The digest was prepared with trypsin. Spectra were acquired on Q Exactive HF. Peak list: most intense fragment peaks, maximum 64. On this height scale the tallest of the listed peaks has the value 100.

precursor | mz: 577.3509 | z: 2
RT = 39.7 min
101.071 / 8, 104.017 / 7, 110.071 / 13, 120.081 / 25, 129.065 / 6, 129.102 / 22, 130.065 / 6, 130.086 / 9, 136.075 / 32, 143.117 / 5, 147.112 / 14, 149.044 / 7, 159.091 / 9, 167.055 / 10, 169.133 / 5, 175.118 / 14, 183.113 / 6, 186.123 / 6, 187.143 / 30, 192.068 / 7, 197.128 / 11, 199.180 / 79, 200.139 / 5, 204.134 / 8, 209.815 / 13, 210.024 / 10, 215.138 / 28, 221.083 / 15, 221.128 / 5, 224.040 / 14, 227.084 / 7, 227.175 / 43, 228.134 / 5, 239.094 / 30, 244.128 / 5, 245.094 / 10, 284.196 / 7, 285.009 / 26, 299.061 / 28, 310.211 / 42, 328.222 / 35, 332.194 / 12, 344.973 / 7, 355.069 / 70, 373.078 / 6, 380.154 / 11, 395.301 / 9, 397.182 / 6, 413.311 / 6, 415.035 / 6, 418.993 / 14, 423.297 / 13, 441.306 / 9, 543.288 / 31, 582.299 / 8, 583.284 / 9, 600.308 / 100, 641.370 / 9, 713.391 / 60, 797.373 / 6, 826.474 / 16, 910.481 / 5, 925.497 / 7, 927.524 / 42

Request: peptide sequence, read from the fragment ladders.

With a charge of 2+, the precursor at m/z 577.3509 amounts to 1152.687 Da as a neutral molecule.

y-ion series, C-terminus onward, starting at 19.018 (water plus a proton):
y1 147.112: +128.094 = K
y2 204.134: +57.022 = G
y? 332.194: +128.060 = a gap consistent with Q, or A + G
y? 543.288: +211.094 = a gap consistent with N + P
y? 600.308: +57.020 = G
y? 713.391: +113.083 = L/I
y? 826.474: +113.083 = L/I
y? 927.524: +101.050 = T
Gap from the last y ion to MH+: 226.17 = perhaps L/I + L/I

The b series is read from the N-terminus and starts from a proton (1.007):
b2 227.175: +226.168 = perhaps L/I + L/I
b3 328.222: +101.047 = T
b4 441.306: +113.084 = L/I

So far the sequence reads (226.168 Da)TLLG(211.094 Da)(128.060 Da)GK, with masses in place of the unread parts. Each L may be isoleucine.

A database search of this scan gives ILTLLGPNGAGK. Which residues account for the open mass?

IL weighs 226.168, for the gap of 226.168.
PN weighs 211.096, for the gap of 211.094.
GA weighs 128.059, for the gap of 128.060.
Whole peptide: calculated 1152.687 Da, measured 1152.687.

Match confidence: 99%
Fragment matches:
* 101.071 = int(GA-CO)
* 129.065 = int(GA)
* 129.102 = y1-H2O
* 130.086 = y1-NH3
* 147.112 = y1
* 186.123 = y2-H2O
* 187.143 = int(LT-CO)
* 197.128 = int(LT-H2O)
* 199.180 = a2
* 204.134 = y2
* 215.138 = int(LT)
* 227.175 = b2
* 284.196 = int(LLG)
* 310.211 = b3-H2O
* 328.222 = b3
* 332.194 = y4
* 397.182 = int(PNGAG)
* 413.311 = a4
* 423.297 = b4-H2O
* 441.306 = b4
* 543.288 = y6
* 583.284 = y7-NH3
* 600.308 = y7
* 713.391 = y8
* 826.474 = y9
* 927.524 = y10